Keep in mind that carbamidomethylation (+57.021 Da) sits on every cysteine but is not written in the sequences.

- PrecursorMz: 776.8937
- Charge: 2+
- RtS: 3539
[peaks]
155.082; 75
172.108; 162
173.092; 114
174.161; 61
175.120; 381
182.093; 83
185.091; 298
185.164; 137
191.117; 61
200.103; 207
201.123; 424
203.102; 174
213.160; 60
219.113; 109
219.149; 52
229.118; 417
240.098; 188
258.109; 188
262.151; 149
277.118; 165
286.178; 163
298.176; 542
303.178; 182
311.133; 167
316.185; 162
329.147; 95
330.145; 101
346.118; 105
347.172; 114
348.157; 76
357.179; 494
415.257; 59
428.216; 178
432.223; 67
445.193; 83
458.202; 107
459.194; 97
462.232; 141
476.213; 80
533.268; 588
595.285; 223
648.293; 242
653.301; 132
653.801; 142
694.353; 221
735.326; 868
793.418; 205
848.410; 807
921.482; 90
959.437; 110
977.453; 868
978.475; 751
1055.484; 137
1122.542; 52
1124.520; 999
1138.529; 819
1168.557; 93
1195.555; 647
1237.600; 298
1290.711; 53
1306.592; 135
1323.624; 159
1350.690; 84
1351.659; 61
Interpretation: TTLVCGQVVYEQR
How sure: almost certain
Precursor mass error: +0.8 ppm
Matched intensity: 26%
Backbone bonds with an ion: 10 of 12
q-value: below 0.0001
Species: Cupriavidus metallidurans
Neutral mass: 1551.773 Da
Order not fixed by the main ion series: C5-G6
Peak identities:
1138.53	y9
298.18	b3-18
175.12	y1
185.09	b2-18
1237.60	y10
595.29	y4
694.35	y5
793.42	y6
303.18	y2
203.10	b2
316.19	b3
346.12	CGQ internal
921.48	y7
1350.69	y11
432.22	y3
415.26	b4
Probably co-isolated: VEQAFELSDASAER/2 at m/z 776.37, with b2 229.12, b3 357.18, b4 428.22, y4 462.23, y5 533.27, y6 648.29, y7 735.33, y8 848.41, y9 977.45, y10 1124.52, y11 1195.56, y12 1323.62

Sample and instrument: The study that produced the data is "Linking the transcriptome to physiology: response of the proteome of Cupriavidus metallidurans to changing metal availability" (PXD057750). The sample derives from Cupriavidus metallidurans CH34. Sample details: medium: Tris-buffered mineral salt medium with sodium gluconate. Proteolysis was carried out with trypsin. The peptide ions were fragmented by HCD; the mass spectrometer was Orbitrap Exploris 480.